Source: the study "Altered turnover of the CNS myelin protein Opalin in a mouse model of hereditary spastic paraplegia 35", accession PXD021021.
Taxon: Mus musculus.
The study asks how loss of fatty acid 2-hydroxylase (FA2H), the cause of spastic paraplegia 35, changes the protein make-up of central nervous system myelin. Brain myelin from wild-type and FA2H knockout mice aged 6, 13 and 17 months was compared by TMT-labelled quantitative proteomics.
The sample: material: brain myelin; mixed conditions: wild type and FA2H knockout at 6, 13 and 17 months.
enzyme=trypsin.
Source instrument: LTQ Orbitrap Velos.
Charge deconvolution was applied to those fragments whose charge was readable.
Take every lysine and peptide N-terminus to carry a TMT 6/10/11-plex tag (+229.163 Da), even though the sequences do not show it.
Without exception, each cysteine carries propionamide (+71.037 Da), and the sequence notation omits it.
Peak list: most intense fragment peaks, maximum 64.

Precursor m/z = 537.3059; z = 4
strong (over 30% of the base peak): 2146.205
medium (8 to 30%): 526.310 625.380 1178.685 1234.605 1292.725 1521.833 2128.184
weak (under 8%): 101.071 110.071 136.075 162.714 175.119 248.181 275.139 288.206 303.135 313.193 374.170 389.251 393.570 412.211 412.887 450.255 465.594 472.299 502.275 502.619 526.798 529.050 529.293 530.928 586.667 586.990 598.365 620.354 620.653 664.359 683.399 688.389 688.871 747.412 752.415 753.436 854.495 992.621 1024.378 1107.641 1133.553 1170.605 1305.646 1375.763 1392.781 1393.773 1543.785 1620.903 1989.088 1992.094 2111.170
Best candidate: EIYKDANTQVHTLR
Estimated confidence: near certain
Molecular formula: C89[13C]8H158N24[15N]2O28 | Calculated monoisotopic mass: 2145.1948 Da | Matched intensity: 71% | Backbone bonds with an ion: 11 of 13 | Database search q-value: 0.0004 | Observed mass: 2145.194 Da | Residues whose order the peaks leave open: E1-I2, Y3-K4
Ion assignments:
- 175.119: y1
- 288.206: y2
- 389.251: y3
- 526.310: y4
- 625.380: y5
- 313.193: y5^2
- 753.436: y6
- 854.495: y7
- 472.299: b2
- 992.621: b4
- 1107.641: b5
- 1178.685: b6
- 1292.725: b7
- 1393.773: b8
- 1521.833: b9
- 1620.903: b10
- 1375.763: b8-H2O
- 688.389: b8-H2O^2
- 688.871: b8-NH3^2
- 752.415: b9-H2O^2
- 2146.205: precursor
- 101.071: Q immonium
- 110.071: H immonium
- 136.075: Y immonium